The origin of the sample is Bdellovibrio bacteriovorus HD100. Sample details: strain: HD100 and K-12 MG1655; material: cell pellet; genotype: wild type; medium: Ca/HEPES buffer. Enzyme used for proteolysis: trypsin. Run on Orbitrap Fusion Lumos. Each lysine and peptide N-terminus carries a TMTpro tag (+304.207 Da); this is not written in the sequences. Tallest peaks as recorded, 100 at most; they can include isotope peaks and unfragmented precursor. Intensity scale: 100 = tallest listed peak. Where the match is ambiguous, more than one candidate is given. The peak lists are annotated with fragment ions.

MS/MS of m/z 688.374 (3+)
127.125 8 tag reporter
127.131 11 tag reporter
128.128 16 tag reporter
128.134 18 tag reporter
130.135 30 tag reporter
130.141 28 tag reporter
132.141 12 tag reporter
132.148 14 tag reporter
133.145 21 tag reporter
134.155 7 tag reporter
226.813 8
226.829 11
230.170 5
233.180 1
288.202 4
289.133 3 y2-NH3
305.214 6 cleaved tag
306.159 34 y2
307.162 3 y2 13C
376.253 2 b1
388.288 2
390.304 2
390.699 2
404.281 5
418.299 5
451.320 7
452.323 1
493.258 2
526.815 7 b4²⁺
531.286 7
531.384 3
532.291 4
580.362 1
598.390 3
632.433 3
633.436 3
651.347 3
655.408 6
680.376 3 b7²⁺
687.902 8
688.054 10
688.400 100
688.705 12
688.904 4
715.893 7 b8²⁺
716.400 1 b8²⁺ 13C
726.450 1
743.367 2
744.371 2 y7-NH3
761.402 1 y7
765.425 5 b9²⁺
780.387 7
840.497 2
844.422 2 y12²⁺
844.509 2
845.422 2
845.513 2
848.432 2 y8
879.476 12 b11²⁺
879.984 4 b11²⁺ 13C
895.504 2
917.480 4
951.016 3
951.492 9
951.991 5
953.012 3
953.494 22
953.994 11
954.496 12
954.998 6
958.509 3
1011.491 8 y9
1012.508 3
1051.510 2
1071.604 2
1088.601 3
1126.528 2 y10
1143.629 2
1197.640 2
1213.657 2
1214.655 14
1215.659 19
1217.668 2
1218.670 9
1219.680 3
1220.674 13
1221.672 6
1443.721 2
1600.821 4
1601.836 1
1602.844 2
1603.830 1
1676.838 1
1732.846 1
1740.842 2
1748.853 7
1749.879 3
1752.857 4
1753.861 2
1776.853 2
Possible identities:
* AKEDYSGAVLDMR	99%
Modified residues: only the fixed ones
From protein: Serine protease, subtilase family (Bd1444, Q6MN19)
Position in protein: 913-925
Looks chimeric with: MTNEVGDTANAGFK/3 at m/z 688.36, with 451.320 = y1, 598.390 = y2, 651.347 = b3, 655.408 = y3, 726.450 = y4, 780.387 = b4, 1051.510 = b7